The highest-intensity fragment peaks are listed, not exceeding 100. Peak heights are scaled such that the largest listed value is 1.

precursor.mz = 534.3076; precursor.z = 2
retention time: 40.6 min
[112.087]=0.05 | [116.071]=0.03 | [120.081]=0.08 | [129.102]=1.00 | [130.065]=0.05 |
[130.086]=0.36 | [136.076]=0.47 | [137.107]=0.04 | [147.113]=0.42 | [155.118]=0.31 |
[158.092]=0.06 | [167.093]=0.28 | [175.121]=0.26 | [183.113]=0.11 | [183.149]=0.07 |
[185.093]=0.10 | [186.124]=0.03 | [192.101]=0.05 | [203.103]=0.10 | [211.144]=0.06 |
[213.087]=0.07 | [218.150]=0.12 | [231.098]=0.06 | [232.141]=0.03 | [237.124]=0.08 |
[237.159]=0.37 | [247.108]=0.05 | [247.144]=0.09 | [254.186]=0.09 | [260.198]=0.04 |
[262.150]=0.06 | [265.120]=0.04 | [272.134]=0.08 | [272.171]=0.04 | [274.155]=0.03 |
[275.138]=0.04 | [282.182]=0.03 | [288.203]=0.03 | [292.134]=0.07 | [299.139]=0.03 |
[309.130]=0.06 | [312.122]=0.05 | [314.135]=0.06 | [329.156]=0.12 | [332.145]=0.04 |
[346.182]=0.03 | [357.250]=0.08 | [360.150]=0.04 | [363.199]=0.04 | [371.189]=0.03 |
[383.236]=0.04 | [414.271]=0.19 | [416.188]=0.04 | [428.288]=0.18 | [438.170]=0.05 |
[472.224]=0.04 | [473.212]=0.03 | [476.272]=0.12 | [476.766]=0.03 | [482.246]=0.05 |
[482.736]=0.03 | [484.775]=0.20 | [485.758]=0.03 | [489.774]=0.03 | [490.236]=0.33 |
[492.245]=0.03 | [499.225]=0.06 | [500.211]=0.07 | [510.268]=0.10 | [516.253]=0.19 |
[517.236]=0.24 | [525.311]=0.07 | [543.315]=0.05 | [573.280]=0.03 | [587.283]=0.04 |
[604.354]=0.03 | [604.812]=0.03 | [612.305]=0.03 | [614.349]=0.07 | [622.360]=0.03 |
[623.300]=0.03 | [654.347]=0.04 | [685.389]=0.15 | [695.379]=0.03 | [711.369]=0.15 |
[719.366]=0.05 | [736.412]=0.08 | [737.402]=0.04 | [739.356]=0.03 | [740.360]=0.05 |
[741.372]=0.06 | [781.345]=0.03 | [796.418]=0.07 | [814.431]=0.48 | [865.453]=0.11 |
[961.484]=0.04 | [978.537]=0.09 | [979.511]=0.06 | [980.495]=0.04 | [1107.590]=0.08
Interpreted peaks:
y1-H2O	129.102
y1-NH3	130.086
y1	147.113
b2-NH3	237.159
b2	254.186
y2	260.198
y3	357.250
y4	414.271
y5	543.315
y6	614.349
b6	654.347
y7	685.389
b7	711.369
y8-H2O	796.418
y8	814.431
Top candidate: (+26.02)-VKEAAEGPLK, probability 85%; something unlisted, probability 15%
PTMs: an acetaldehyde adduct on the N-terminus
Intensity explained: 35%
Bonds covered: 8 of 9

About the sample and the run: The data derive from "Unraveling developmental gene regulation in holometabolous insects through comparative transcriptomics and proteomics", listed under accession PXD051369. Material from Bombyx mori was analysed. Sample conditions: material: whole animal; time: egg, freshly laid (white); stage: egg. The protein sample was treated with trypsin for digestion. Fragmentation was carried out by HCD, with Orbitrap Exploris 480 as the instrument.